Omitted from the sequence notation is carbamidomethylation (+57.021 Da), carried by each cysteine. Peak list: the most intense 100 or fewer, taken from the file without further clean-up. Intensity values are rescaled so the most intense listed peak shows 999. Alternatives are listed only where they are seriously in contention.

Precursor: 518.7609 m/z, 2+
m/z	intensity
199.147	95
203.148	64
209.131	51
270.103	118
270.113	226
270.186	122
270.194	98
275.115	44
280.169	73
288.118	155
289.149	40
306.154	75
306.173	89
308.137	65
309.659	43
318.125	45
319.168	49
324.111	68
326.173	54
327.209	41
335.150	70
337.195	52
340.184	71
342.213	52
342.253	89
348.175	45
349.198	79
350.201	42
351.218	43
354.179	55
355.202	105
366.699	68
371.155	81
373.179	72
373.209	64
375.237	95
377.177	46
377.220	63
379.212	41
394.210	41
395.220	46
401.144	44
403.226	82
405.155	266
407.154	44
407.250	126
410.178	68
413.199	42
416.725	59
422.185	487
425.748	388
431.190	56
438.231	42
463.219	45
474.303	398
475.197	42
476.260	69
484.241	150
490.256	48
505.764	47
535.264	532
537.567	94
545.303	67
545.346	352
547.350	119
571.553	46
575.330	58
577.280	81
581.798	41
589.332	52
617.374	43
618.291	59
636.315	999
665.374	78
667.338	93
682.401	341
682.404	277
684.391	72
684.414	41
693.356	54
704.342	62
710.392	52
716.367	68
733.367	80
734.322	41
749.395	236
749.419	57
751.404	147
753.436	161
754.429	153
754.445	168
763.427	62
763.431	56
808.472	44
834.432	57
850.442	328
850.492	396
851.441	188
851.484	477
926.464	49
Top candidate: GETLTLSCR
Chance of being right: 99%
Elemental formula: C41H73N13O16S; Calculated mass: 1035.5019 Da; Cleavages seen: 7 of 8; Specificity: one end was not made by the enzyme; Order not shown by the fragments: C8-R9
Peak annotations:
335.150,y2
422.185,y3
535.264,y4
636.315,y5
749.395,y6
850.442,y7
490.256,y8^2
288.118,b3
318.125,y2-NH3
405.155,y3-NH3
618.291,y5-H2O
309.659,y5-H2O^2
416.725,y7-H2O^2
270.113,b3-H2O
484.241,b5-H2O
851.441,y7 isotope

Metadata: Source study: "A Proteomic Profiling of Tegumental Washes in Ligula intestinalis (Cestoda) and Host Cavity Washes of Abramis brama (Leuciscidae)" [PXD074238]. The digestion used trypsin. Spectrometer: timsTOF Pro.